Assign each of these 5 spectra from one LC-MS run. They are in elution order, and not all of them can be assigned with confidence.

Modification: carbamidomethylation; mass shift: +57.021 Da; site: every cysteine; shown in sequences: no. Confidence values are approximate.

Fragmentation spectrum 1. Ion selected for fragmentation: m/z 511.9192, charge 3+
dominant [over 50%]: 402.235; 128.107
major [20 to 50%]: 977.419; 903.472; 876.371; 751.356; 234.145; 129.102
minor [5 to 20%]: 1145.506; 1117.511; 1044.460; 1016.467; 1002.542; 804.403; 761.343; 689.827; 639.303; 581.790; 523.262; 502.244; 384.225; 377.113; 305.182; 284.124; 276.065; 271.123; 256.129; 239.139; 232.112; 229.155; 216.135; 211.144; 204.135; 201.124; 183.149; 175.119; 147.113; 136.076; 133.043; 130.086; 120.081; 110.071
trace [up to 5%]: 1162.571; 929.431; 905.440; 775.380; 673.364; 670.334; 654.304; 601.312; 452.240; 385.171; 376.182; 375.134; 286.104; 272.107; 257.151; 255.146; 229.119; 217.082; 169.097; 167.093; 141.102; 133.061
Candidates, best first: {"[Acetyl]-LTDCVVMRDPASK": "99%"}
Cleavages seen: 11 of 12
Species: Homo sapiens
Precursor neutral mass: 1532.736 Da
Residues the ladder does not order: R8-D9
Marked peaks: a1 (128.107); y1-H2O (129.102); y1-NH3 (130.086); imm(C(cam)) (133.043); int. PA-CO (141.102); y1 (147.113); int. PA (169.097); y2-H2O (216.135); int. TD (217.082); a2 (229.155); y2 (234.145); b2-H2O (239.139); int. PAS (256.129); b2 (257.151); int. DC (276.065); int. DPA (284.124); y3 (305.182); int. DCV (375.134); int. TDC (377.113); y4-H2O (384.225); y4 (402.235); y8^2 (452.240); int. VMRD (502.244); y10^2 (581.790); y11^2 (639.303); y6 (673.364); y12^2 (689.827); y7 (804.403); y8 (903.472); y9 (1002.542); y10 (1162.571)

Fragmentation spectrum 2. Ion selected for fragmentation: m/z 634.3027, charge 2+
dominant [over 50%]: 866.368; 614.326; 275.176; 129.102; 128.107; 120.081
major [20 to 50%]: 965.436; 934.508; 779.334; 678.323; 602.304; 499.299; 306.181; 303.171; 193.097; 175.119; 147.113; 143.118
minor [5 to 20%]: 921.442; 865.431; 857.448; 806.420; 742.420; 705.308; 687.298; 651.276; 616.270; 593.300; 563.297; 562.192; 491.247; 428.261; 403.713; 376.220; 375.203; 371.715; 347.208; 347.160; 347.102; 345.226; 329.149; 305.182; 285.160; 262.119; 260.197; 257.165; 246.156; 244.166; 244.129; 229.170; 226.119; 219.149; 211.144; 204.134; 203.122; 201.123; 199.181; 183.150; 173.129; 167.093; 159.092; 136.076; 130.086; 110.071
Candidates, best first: {"[Acetyl]-LFVSGACDASAK": "99%"}
Cleavages seen: 8 of 11
Species: Homo sapiens
Precursor neutral mass: 1266.591 Da
Residues the ladder does not order: L1-F2, G5-A6, S10-A11
Marked peaks: imm(F) (120.081); a1 (128.107); y1-H2O (129.102); y1-NH3 (130.086); y1 (147.113); y2-NH3 (201.123); int. VSG-H2O (226.119); int. VSG (244.129); a2 (275.176); b2-H2O (285.160); b2 (303.171); y3 (305.182); int. ACD (347.102); y4 (376.220); y5 (491.247); y6 (651.276); y8 (779.334); y9 (866.368); y10 (965.436)

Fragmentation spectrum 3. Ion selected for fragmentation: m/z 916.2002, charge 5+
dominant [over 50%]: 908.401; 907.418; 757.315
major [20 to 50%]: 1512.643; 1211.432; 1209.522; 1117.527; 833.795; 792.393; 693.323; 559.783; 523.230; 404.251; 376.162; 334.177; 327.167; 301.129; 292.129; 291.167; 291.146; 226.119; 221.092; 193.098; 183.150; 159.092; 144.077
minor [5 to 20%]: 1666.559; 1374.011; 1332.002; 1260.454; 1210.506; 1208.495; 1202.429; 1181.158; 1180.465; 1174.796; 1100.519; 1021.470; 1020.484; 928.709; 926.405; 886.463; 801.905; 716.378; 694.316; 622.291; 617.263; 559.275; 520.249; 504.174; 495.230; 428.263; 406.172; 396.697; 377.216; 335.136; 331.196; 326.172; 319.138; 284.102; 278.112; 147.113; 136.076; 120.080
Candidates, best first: {"GYIWNYGAIPQTWEDPGHNDKHTGCCGDNDPIDVCEIGSK selected as M+1": "70%", "GYIWN[Deamidated]YGAIPQTWEDPGHNDKHTGCCGDNDPIDVCEIGSK": "20%"}
Species: Homo sapiens
Precursor neutral mass: 4575.965 Da (M+1 peak)
Marked peaks (top candidate): imm(Y) (136.076); y1 (147.113); imm(W) (159.092); a2 (193.098); b2 (221.092); int. PQ (226.119); int. NY (278.112); y3 (291.167); int. YGA (292.129); int. WN (301.129); int. DPI (326.172); int. PQT (327.167); b3 (334.177); int. NYG (335.136); y7^2 (396.697); y4 (404.251); int. NYGA (406.172); int. HNDK (495.230); int. DVCE (504.174); b4 (520.249); y10^2 (559.275); b5-NH3 (617.263); y6 (693.323); int. PQTWED (757.315); y7 (792.393); y8 (907.418); b8-NH3 (908.401); y9 (1020.484); b9-NH3 (1021.470); b10-H2O (1117.527); y21-NH3^2 (1180.465)

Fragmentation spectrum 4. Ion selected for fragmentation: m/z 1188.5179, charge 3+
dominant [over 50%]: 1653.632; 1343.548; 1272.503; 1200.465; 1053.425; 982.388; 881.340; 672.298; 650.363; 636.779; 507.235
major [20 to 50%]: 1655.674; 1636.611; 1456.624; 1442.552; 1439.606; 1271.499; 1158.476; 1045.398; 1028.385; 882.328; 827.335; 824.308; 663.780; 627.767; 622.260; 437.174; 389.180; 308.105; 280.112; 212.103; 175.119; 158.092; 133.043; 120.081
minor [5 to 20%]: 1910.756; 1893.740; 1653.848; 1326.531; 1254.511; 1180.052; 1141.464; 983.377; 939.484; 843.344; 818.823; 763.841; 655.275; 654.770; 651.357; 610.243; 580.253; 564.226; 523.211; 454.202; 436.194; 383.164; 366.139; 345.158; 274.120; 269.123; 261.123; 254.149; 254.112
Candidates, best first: {"[Acetyl]-QTFTGHESDINAICFFPNGNAFATGSDDATCR": "90%"}
Cleavages seen: 12 of 31
Species: Homo sapiens
Precursor neutral mass: 3562.532 Da
Residues the ladder does not order: Q1-D9, I10-N11, I13-F16, P17-F22, S26-D27, T30-C31
Marked peaks: imm(F) (120.081); imm(C(cam)) (133.043); y1-NH3 (158.092); y1 (175.119); int. PN (212.103); b2-H2O (254.112); int. PNG (269.123); int. IC (274.120); int. CF-CO (280.112); int. CF (308.105); int. AIC (345.158); int. PNGN (383.164); y3 (436.194); int. PNGNA (454.202); y4 (507.235); b9^2 (523.211); y5 (622.260); b11-H2O^2 (627.767); b11^2 (636.779); b12-NH3^2 (663.780); b12^2 (672.298); y16-NH3^2 (818.823); y7 (824.308); y16^2 (827.335); y8 (881.340); y9 (982.388); b9-NH3 (1028.385); y10 (1053.425); b10-NH3 (1141.464); y12-NH3 (1254.511)

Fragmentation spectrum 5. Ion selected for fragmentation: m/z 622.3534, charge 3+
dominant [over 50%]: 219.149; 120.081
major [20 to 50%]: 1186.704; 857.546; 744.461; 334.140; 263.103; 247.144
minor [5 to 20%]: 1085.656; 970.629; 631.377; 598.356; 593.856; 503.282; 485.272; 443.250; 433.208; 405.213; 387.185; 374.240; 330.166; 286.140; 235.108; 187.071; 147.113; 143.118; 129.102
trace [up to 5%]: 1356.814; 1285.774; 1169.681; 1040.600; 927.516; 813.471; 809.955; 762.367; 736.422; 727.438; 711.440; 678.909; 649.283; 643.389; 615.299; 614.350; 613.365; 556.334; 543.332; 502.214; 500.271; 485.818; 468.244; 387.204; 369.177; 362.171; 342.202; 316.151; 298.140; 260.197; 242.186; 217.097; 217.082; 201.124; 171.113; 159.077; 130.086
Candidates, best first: {"FVFDAVTDIIIKENLK": "99%"}
Cleavages seen: 14 of 15
Precursor neutral mass: 1864.038 Da
Residues the ladder does not order: F1-V2
Marked peaks: imm(F) (120.081); y1-H2O (129.102); y1-NH3 (130.086); int. AV-CO (143.118); y1 (147.113); int. DA-CO (159.077); int. AV (171.113); int. DA (187.071); int. VT (201.124); int. TD (217.082); a2 (219.149); int. FD-CO (235.108); y2-H2O (242.186); b2 (247.144); y2 (260.197); int. FD (263.103); int. DAV (286.140); int. VTD-H2O (298.140); int. VTD (316.151); int. TDI (330.166); int. FDA (334.140); int. DII (342.202); int. VFD (362.171); y3 (374.240); int. DAVT (387.185); int. VFDA (433.208); int. TDII (443.250); y4-H2O (485.272); y8^2 (485.818); y4 (503.282); y9^2 (543.332); y10^2 (593.856); y5-H2O (613.365); y5-NH3 (614.350); y5 (631.377); y11^2 (643.389); y12^2 (678.909); y6-NH3 (727.438); y13^2 (736.422); y6 (744.461); y14^2 (809.955); y7 (857.546); y8 (970.629); y9 (1085.656); y10-NH3 (1169.681); y10 (1186.704); y11 (1285.774); y12 (1356.814)

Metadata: In terms of species, the sample is from Homo sapiens. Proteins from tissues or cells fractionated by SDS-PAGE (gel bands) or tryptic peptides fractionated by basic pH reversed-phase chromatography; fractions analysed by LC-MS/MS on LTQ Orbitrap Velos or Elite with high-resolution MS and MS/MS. Sample conditions: clinical group: histologically normal; time: adult; material: retina; extract: SDS-PAGE gel protein fractionation; method: gel fractionation, LTQ Orbitrap Elite; fraction: 16. The digestion used trypsin. Fragmentation method: HCD.